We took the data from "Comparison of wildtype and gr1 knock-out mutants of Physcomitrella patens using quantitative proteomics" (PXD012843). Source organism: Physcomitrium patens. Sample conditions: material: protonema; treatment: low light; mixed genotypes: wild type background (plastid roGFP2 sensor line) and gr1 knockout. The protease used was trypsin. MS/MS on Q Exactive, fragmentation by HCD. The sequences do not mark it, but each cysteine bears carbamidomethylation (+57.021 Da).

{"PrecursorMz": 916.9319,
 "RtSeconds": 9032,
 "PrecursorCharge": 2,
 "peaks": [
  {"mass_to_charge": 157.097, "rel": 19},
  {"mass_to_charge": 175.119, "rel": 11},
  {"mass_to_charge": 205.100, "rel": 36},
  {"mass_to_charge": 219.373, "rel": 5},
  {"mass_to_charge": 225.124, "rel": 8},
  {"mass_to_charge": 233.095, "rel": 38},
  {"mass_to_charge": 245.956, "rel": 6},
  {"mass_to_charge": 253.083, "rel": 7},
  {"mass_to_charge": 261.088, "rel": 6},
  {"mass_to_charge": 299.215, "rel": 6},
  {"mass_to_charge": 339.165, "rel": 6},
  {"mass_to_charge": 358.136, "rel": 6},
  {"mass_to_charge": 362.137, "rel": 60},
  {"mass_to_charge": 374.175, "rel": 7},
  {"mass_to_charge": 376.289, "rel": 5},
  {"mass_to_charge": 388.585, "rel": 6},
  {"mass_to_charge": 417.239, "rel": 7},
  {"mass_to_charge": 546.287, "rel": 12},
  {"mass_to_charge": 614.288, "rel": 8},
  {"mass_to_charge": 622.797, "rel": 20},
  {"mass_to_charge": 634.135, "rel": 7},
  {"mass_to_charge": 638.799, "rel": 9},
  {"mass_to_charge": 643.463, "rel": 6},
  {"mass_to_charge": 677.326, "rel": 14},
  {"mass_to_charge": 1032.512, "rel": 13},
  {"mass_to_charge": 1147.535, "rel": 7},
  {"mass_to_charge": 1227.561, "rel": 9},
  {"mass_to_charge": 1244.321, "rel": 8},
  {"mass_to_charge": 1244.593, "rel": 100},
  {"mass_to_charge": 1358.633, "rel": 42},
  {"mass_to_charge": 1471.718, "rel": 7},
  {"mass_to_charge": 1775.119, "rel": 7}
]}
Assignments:
y(1)+ +R	175.119
y(4)+ +EEL	546.287
y(5)+ +M	677.326
y(8)+ +NQI	1032.512
y(9)+ +D	1147.535
y(10)+ +P	1244.593
y(10)++	622.797
y(11)+ +N	1358.633
y(12)+ +I	1471.718
b(2)+ +TM	233.095
b(3)+ +E	362.137
y(10)-NH3+	1227.561
y(10)-NH3++	614.288
a(2)+	205.100
ME internal	261.088
DNQ internal	358.136
MEI internal	374.175
Proposed peptides:
1. TMEINPDNQIMEELR [0.99]
PTMs: none | Molecular formula: C75H125N21O28S2 | Error: +2.6 ppm | Bonds covered: 9 of 14 | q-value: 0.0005 | Measured neutral mass: 1831.849 Da | Stretches of unproven order: T1-M2, N8-I10, E12-L14